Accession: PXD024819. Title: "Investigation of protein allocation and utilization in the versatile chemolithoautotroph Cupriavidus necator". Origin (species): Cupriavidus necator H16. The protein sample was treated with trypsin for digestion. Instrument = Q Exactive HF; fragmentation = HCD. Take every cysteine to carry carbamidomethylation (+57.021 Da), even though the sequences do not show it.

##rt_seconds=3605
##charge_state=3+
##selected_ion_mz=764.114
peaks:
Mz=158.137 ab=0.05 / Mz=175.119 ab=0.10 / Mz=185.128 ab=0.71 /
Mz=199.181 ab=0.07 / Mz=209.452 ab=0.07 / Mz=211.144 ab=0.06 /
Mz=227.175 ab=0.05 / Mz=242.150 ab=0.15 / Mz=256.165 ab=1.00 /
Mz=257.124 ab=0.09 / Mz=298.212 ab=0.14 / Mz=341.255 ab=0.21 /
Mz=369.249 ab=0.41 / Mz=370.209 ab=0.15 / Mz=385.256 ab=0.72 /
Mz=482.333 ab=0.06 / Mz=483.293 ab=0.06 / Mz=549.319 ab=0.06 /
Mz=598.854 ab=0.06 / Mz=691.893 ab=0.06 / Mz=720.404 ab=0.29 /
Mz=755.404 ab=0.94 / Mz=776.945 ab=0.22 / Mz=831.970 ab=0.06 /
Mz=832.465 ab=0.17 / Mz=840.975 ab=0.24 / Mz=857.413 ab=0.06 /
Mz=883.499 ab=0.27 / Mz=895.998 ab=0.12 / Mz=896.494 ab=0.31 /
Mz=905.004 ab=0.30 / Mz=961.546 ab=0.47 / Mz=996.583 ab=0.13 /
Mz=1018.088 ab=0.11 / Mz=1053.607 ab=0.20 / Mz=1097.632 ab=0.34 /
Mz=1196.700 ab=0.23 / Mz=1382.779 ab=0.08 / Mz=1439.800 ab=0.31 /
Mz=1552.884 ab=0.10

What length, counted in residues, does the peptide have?
21 residues long.

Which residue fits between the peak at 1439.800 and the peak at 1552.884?
Observed 113.084, residue mass 113.084, matched to leucine or isoleucine (L/I).

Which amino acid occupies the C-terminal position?
The residue is arginine (R).

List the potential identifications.
AIAILQQIGWVTLKPGTDPIR
Est. probability: 0.99

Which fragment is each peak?
y(1): 175.119
y(3): 385.256
y(7): 755.404
y(8): 883.499
y(9): 996.583
y(10): 1097.632
y(10)++: 549.319
y(11): 1196.700
y(11)++: 598.854
y(12): 1382.779
y(12)++: 691.893
y(13): 1439.800
y(13)++: 720.404
y(14): 1552.884
y(14)++: 776.945
y(15)++: 840.975
y(16)++: 905.004
y(17)++: 961.546
y(18)++: 1018.088
y(19)++: 1053.607
b(2): 185.128
b(3): 256.165
b(4): 369.249
b(5): 482.333
y(15)-H2O++: 831.970
y(15)-NH3++: 832.465
y(16)-H2O++: 895.998
y(16)-NH3++: 896.494
a(4): 341.255
int. IL-CO: 199.181
int. PI: 211.144
int. IL: 227.175
int. LQ: 242.150
int. QQ: 257.124
int. IAI: 298.212
int. LQQ: 370.209
int. ILQQ: 483.293

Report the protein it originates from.
Lipoprotein (H16_B2232, Q0JZ10), residues 147 to 167.